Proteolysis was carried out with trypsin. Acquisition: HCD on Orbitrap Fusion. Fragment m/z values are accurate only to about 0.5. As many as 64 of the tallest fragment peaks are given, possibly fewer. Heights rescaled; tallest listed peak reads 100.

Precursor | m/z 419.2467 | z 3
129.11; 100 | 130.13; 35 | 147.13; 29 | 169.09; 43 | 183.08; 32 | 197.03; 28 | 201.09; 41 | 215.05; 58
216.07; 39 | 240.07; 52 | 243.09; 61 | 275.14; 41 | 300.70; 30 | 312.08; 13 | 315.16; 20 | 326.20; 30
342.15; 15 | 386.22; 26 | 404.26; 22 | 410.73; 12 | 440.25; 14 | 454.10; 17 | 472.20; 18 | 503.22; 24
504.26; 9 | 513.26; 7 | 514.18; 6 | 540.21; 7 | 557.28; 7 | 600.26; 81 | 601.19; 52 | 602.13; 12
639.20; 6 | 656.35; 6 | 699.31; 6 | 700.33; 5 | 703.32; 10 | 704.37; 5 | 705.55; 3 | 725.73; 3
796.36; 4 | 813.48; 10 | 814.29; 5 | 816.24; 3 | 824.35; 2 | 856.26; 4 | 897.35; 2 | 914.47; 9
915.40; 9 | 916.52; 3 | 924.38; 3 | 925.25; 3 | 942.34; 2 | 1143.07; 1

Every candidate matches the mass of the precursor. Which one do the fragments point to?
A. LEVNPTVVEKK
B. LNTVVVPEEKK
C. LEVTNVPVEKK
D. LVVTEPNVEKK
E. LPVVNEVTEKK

Option C, LEVTNVPVEKK. Matches among the b and y ions: 10 for A, 4 for B, 14 for C, 7 for D and 4 for E.

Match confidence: confident
Peak annotations:
| m/z | ion |
|---|---|
| 129.11 | y1-H2O |
| 147.13 | y1 |
| 201.09 | y5+++ |
| 215.05 | a2 |
| 243.09 | b2 |
| 275.14 | y2 |
| 300.70 | y5++ |
| 342.15 | b3 |
| 386.22 | y3-H2O |
| 404.26 | y3 |
| 503.22 | y4 |
| 504.26 | y4 M+1 |
| 540.21 | b5-NH3 |
| 557.28 | b5 |
| 600.26 | y5 |
| 639.20 | b6-NH3 |
| 656.35 | b6 |
| 699.31 | y6 |
| 796.36 | y7-NH3 |
| 813.48 | y7 |
| 814.29 | y7 M+1 |
| 914.47 | y8 |